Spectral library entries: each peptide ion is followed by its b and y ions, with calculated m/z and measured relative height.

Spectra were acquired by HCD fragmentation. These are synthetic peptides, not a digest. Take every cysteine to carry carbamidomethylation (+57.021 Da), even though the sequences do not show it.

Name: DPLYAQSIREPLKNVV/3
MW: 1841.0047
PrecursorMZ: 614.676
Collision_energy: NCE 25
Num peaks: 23
118.086 5 y1
213.087 22 b2
326.171 36 b3
331.198 2 y3
335.218 2 y6++
459.293 2 y4
477.790 3 y8++
489.234 15 b4
534.332 2 y9++
560.271 4 b5
577.848 8 y10++
587.299 3 b10++
641.878 15 y11++
669.429 2 y6
677.396 71 y12++
692.367 3 b12++
756.414 3 b13++
758.928 100 y13++
798.472 2 y7
813.436 3 b14++
815.470 40 y14++
862.970 6 b15++
863.996 3 y15++

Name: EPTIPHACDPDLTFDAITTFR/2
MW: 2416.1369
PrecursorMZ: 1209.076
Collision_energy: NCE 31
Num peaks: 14
175.119 4 y1
328.150 7 b3
524.283 7 y4
708.404 21 y6
940.436 24 y16++
988.962 100 y17++
1045.504 8 y18++
1144.554 7 y20++
1184.631 16 y10
1396.711 67 y12
1511.738 5 y13
1671.768 6 y14
1742.805 7 y15
1976.917 18 y17

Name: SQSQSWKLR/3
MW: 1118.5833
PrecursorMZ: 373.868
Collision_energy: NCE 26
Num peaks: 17
175.119 16 y1
208.653 1 y3++
216.098 43 b2
288.203 22 y2
301.692 3 y4++
303.130 6 b3
345.208 16 y5++
409.238 7 y6++
416.298 31 y3
431.188 1 b4
452.754 100 y7++
516.783 4 y8++
518.221 1 b5
602.377 23 y4
689.409 59 y5
817.468 2 y6
904.500 1 y7

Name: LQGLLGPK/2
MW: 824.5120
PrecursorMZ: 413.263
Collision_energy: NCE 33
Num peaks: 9
147.113 32 y1
242.150 12 b2
244.166 34 y2
299.171 6 b3
301.187 47 y3
414.271 25 y4
527.355 6 y5
584.377 100 y6
712.435 35 y7